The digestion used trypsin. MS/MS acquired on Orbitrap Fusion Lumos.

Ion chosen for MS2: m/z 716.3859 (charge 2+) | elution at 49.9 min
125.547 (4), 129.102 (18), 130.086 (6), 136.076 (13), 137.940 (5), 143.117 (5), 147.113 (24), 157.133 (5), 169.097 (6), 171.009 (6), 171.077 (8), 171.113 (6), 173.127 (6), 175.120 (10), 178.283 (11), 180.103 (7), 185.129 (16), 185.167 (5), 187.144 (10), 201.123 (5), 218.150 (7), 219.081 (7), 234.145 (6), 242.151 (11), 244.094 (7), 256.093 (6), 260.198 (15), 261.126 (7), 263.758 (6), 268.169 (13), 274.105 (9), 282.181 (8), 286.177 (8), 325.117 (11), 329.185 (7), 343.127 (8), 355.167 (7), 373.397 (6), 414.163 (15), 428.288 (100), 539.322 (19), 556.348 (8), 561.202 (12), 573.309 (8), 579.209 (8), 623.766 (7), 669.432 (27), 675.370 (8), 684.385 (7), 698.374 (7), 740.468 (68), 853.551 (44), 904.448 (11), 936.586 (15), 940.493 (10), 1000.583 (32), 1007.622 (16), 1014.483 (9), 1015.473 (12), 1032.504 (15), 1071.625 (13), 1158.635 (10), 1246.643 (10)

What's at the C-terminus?
It is lysine (K).

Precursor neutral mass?
Multiplying (m/z − 1.00728) by 2 gives a neutral mass of 1430.757 Da.

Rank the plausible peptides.
GDTSAMISLQPALK
Est. probability: 0.99

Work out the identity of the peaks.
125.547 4 unknown
129.102 18 y1-H2O
130.086 6 y1-NH3
136.076 13 unknown
137.940 5 unknown
143.117 5 unknown
147.113 24 y1
157.133 5 unknown
169.097 6 unknown
171.009 6 unknown
171.077 8 unknown
171.113 6 unknown
173.127 6 unknown
175.120 10 unknown
178.283 11 unknown
180.103 7 unknown
185.129 16 unknown
185.167 5 unknown
187.144 10 unknown
201.123 5 unknown
218.150 7 unknown
219.081 7 unknown
234.145 6 unknown
242.151 11 unknown
244.094 7 unknown
256.093 6 b3-H2O
260.198 15 y2
261.126 7 unknown
263.758 6 unknown
268.169 13 unknown
274.105 9 b3
282.181 8 PAL internal
286.177 8 unknown
325.117 11 unknown
329.185 7 SLQ internal
343.127 8 b4-H2O
355.167 7 unknown
373.397 6 unknown
414.163 15 b5-H2O
428.288 100 y4
539.322 19 y5-NH3
556.348 8 y5
561.202 12 unknown
573.309 8 unknown
579.209 8 unknown
623.766 7 unknown
669.432 27 y6
675.370 8 unknown
684.385 7 unknown
698.374 7 unknown
740.468 68 unknown
853.551 44 unknown
904.448 11 unknown
936.586 15 unknown
940.493 10 unknown
1000.583 32 y9
1007.622 16 unknown
1014.483 9 unknown
1015.473 12 unknown
1032.504 15 unknown
1071.625 13 y10
1158.635 10 unknown
1246.643 10 unknown

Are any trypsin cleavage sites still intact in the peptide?
None were missed.

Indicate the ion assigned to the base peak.
The peak at m/z 428.288 is assigned to y4, which represents the last 4 residues (PALK), charge 1+.

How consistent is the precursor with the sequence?
Against the calculated m/z of 716.3792, the error is +9.3 ppm.

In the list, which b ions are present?
b3.